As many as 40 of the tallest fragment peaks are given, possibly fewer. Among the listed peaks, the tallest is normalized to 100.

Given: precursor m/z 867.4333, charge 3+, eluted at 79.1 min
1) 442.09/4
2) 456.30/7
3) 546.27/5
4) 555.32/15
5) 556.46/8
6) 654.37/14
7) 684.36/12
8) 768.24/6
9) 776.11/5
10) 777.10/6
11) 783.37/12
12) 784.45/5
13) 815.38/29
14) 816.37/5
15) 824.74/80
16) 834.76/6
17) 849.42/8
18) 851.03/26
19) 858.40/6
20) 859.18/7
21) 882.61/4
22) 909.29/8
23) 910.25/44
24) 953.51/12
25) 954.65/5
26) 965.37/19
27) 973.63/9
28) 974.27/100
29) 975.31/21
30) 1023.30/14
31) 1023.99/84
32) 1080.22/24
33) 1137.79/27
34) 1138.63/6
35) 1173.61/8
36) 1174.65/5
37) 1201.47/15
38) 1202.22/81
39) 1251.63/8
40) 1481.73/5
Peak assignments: y18²⁺ = 974.27, y19²⁺ = 1023.99, y15²⁺ = 824.74, y15-H2O²⁺ = 815.38, y21²⁺ = 1137.79, y16-H2O²⁺ = 851.03, y20²⁺ = 1080.22, y18-NH3²⁺ or y18-H2O²⁺ = 965.37, y23²⁺ = 1201.47, b6 = 555.32, b7 = 654.37, b8 = 783.37, b10 = 953.51, y17²⁺ = 909.29, y11 = 1173.61, y11 M+1 = 1174.65, y14²⁺ = 776.11, b8 M+1 = 784.45, b10 M+1 = 954.65, b5 = 442.09
Proposed sequence: VVGADLVEVAPVYDHSEQTANTASK (0.90)
Mods: none; Elemental formula: C112H178N30O41; Share of listed intensity explained: 65%; Bonds covered: 9 of 24; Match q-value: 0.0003; Measured neutral mass: 2599.278 Da; Order not fixed by the main ion series: G3-A4, V9-A10, V12-D14, H15-K25

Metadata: The sample analysed here came from Thermaerobacillus caldiproteolyticus. Sample details: strain: 1A02591; material: culture supernatant (secretome); medium: casein medium (0.3% casein, 0.2% yeast extract, artificial seawater, pH 7.5); time: 12 h growth at 55°C; extract: TCA/acetone precipitated proteins, trypsin digest; genome: JAEILW000000000. Protein cleavage by trypsin. How were the spectra acquired? On LTQ Orbitrap Elite, using CID. Expect fragment mass errors of up to 0.5 m/z.